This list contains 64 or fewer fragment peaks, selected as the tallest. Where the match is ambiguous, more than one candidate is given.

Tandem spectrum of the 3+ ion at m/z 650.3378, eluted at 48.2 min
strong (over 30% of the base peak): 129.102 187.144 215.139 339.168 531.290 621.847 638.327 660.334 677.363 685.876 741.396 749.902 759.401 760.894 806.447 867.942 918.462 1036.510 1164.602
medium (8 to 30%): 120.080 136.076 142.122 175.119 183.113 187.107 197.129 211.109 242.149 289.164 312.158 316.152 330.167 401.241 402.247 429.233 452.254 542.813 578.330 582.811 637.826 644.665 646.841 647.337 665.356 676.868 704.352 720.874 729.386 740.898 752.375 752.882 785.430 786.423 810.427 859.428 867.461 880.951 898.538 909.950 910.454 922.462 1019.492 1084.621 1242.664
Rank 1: ITDVLDQKNYVEELNR
Estimated probability: 99%
Modifications: none
Error: +0.7 ppm
Bond coverage: 15 of 15
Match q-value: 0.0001
Protein match: RUN and FYVE domain-containing protein 1 (RUFY1, Q96T51)
Location: 301-316
Taxon: Homo sapiens
Neutral mass: 1947.992 Da
Residues whose order the peaks leave open: none
Peak annotations: 136.076 imm Y, 175.119 y1, 187.144 a2, 197.129 b2-H2O, 215.139 b2, 289.164 y2, 312.158 b3-H2O, 316.152 int. TDV, 330.167 b3, 401.241 a4, 402.247 y3, 429.233 b4, 531.290 y4, 582.811 y9(2+), 637.826 y10-H2O(2+), 638.327 y10-NH3(2+), 644.665 precursor-NH3(3+), 646.841 y10(2+), 660.334 y5, 704.352 y11(2+), 741.396 y6-H2O, 752.375 y12-NH3(2+), 752.882 y12-NH3(2+) 13C, 759.401 y6, 760.894 y12(2+), 810.427 y13(2+), 859.428 y14-NH3(2+), 867.942 y14(2+), 909.950 y15-NH3(2+), 910.454 y15-NH3(2+) 13C, 918.462 y15(2+), 922.462 y7, 1019.492 y8-NH3, 1036.510 y8, 1164.602 y9

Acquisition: The sample derives from Homo sapiens. The enzyme used for digestion was trypsin. Acquisition: HCD on Orbitrap Eclipse.